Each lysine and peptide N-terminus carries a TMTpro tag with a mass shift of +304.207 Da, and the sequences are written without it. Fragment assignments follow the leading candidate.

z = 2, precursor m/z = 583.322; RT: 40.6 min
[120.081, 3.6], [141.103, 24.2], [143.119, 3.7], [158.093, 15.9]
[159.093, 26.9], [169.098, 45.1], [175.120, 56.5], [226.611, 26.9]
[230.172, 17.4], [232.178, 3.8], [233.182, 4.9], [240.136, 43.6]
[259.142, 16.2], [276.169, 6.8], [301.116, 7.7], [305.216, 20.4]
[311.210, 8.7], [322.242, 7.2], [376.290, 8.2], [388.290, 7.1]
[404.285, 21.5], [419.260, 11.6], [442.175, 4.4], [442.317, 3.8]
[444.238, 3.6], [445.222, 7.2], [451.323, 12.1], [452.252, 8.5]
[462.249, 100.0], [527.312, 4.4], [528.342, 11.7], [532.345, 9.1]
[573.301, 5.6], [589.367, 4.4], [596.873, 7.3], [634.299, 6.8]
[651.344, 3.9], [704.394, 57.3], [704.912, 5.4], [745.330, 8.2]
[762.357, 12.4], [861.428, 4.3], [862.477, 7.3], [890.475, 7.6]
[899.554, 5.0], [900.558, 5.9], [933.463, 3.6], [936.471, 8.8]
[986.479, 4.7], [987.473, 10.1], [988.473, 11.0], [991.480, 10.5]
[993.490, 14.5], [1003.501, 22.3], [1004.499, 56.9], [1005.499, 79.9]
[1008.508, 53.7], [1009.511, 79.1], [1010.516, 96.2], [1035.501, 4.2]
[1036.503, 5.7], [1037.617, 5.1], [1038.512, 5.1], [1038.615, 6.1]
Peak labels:
y1-NH3+	158.093
imm(W)	159.093
y1+	175.120
y2-NH3+	259.142
y2+	276.169
int QGD	301.116
intact tag	305.216
a1+	376.290
b1+	404.285
y3-H2O+	444.238
y3-NH3+	445.222
y3+	462.249
b2+	532.345
b3+	589.367
y5+	634.299
b4+	704.394
y6-NH3+	745.330
y6+	762.357
a5+	862.477
b5+	890.475
Top candidate: VQGDWTR
ID confidence: 0.99
Next best: none
Matched intensity: 34%
Bonds covered: 6 of 6
Protein match: Inositol polyphosphate 5-phosphatase OCRL (Ocrl, Q6NVF0)
Position in protein: 86-92
Protein's organism: Mus musculus
Stretches of unproven order: none

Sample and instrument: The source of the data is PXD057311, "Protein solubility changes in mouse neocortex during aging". Sample origin: Mus musculus. The study examines how protein solubility changes in mouse neocortex during aging, profiling the insoluble proteome (insolubilome) as a readout of proteostasis. Neocortex tissue fractions from mice of different ages were labelled with 18-plex TMT, pooled and fractionated, so every run contains all conditions. Digestion of the proteins employed trypsin. Acquired on Orbitrap Exploris 480 with HCD.